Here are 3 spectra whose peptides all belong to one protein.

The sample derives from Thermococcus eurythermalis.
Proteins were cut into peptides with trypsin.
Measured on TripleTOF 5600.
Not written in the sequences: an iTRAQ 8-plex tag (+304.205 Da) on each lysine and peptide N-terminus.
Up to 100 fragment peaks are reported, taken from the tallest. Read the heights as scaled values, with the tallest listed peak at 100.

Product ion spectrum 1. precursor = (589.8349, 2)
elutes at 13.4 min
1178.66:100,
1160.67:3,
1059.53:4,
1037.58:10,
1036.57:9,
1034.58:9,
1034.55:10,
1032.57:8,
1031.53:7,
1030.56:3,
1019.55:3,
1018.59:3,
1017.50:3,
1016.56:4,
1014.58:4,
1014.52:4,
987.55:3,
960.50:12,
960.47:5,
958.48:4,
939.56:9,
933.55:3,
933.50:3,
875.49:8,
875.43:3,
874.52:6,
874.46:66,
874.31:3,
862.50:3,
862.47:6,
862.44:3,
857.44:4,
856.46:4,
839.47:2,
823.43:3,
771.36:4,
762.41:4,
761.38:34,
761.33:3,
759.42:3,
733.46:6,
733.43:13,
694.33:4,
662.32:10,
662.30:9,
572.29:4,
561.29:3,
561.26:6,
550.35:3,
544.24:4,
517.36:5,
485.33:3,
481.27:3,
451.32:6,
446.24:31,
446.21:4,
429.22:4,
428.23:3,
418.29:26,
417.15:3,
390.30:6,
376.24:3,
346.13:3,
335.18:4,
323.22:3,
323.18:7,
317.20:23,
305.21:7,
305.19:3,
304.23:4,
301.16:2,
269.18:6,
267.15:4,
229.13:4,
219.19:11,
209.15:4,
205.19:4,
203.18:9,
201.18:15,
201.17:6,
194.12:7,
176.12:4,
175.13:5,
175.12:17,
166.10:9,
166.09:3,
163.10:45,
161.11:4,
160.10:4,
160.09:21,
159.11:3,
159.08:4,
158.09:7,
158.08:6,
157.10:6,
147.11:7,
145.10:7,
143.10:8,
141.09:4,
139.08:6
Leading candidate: LVTDEAAR
Conf.: 99%
Marked peaks:
175.12  y1
317.20  y3
446.24  y4
561.26  y5
662.30  y6
761.38  y7
418.29  b1
517.36  b2
733.43  b4
862.47  b5
933.50  b6
158.09  y1-17
229.13  y2-17
428.23  y4-18
544.24  y5-17
390.30  a1
1178.66  parent

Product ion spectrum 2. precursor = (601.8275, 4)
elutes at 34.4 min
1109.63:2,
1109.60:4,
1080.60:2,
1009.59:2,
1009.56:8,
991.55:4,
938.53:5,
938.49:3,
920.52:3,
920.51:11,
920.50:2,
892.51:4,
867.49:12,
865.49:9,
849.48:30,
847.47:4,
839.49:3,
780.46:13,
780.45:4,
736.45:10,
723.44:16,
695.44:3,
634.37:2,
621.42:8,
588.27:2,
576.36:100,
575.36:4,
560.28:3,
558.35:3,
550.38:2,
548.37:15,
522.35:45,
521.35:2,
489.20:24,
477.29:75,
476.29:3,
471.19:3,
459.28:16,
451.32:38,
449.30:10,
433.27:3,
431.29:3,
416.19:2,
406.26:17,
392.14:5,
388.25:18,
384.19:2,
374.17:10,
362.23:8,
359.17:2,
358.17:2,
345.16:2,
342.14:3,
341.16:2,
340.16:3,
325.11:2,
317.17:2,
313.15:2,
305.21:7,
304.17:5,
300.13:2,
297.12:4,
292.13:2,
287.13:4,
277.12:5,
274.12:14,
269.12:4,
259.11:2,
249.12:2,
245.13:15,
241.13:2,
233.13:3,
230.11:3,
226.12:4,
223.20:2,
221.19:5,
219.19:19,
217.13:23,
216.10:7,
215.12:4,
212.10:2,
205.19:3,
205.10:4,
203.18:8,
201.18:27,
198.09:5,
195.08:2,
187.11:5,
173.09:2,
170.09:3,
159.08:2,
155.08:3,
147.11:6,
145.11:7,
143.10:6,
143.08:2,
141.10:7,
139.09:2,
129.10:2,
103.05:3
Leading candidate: TAVFGSAAATNPFEDVAK
Conf.: 99%
Marked peaks:
451.32  y1
522.35  y2
621.42  y3
736.45  y4
865.49  y5
1109.60  y7
406.26  b1
477.29  b2
576.36  b3
723.44  b4
780.45  b5
867.49  b6
938.53  b7
1009.56  b8
1080.60  b9
847.47  y5-18
459.28  b2-18
558.35  b3-18
849.48  b6-18
920.51  b7-18
991.55  b8-18
449.30  a2
548.37  a3
695.44  a4
839.49  a6
159.08  internal SA
173.09  internal AT
198.09  internal TN-18
205.10  internal FG
212.10  internal NP
216.10  internal TN
217.13  internal PF-28
230.11  internal SAA
245.13  internal PF
249.12  internal FE-28
259.11  internal FE-18
269.12  internal ATN-18
274.12  internal FGS-18
277.12  internal FE
287.13  internal ATN
292.13  internal FGS
358.17  internal AATN
359.17  internal NPF
374.17  internal PFE
384.19  internal ATNP
392.14  internal FED
489.20  internal PFED
588.27  internal PFEDV
305.21  tag ion

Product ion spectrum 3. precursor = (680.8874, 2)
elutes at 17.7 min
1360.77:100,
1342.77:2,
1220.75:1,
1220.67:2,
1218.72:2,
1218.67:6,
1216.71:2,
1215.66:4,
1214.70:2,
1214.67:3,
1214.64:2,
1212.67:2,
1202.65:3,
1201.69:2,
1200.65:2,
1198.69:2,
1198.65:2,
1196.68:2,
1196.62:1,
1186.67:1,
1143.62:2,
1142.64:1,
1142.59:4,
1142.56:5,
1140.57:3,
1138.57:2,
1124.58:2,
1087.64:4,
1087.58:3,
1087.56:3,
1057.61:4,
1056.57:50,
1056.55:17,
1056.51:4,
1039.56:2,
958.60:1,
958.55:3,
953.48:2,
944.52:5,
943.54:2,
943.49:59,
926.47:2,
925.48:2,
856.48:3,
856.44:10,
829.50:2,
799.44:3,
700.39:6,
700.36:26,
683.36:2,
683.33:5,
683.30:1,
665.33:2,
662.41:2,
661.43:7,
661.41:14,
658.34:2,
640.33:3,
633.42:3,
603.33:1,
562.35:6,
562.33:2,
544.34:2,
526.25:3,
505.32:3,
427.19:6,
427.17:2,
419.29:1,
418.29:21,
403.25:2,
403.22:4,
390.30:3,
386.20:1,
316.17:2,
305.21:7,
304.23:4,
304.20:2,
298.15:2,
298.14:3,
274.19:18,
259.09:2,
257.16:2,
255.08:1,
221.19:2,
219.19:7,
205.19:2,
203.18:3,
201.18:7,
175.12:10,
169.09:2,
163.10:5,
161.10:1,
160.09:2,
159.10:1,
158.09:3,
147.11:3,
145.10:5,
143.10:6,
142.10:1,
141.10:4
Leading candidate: ISGVPAEEVR
Conf.: 99%
Marked peaks:
175.12  y1
274.19  y2
403.22  y3
700.36  y6
799.44  y7
856.44  y8
943.49  y9
418.29  b1
505.32  b2
562.35  b3
661.41  b4
829.50  b6
958.55  b7
1087.58  b8
1186.67  b9
158.09  y1-17
257.16  y2-17
386.20  y3-17
683.33  y6-17
925.48  y9-18
926.47  y9-17
544.34  b3-18
390.30  a1
633.42  a4
1360.77  parent
305.21  tag ion

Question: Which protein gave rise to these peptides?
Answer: Formate dehydrogenase (TEU_06125, A0A097QTX9).

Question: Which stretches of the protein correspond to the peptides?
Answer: TAVFGSAAATNPFEDVAK (149-166), ISGVPAEEVR (272-281), LVTDEAAR (357-364).

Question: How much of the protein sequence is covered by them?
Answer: covered=36; length=685 residues; coverage=5%